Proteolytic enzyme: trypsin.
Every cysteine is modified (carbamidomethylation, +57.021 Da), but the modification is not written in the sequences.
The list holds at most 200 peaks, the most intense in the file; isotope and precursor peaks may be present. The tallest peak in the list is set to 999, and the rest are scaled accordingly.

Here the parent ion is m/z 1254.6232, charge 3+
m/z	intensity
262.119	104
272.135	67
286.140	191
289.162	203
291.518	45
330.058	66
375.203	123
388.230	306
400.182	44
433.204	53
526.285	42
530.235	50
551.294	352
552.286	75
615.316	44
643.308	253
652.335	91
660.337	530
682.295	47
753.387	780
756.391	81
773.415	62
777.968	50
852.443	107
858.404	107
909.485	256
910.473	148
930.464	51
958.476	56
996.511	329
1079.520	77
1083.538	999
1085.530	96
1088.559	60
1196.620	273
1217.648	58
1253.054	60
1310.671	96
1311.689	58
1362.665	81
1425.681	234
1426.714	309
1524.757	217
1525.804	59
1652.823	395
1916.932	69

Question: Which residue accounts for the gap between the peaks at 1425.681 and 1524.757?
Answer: Gap of 99.076 observed, consistent with residue mass 99.068 for valine (V).

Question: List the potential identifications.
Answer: DAVFNIISEVITGDNASVTYGAVDNLSSGVTTYVNR
Conf.: secure, 99%

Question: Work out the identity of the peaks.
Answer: y2 289.162, y3 388.230, y4 551.294, y5 652.335, y6 753.387, y7 852.443, y8 909.485, y9 996.511, y10 1083.538, y11 1196.620, y12 1310.671, y13 1425.681, y14 1524.757, y16 1652.823, y18 1916.932, b3 286.140, b4 433.204, b6 660.337, b7 773.415, b10 1088.559, y2-NH3 272.135, b6-NH3 643.308, b7-NH3 756.391, int(FN) 262.119, int(FNI) 375.203, int(AVDN) 400.182

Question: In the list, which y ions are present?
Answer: y2, y3, y4, y5, y6, y7, y8, y9, y10, y11, y12, y13, y14, y16 and y18.

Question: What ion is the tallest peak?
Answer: What appears at m/z 1083.538 is y10, namely the last 10 residues (SSGVTTYVNR), charge 1+.

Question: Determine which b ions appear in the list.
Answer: b3, b4, b6, b7 and b10.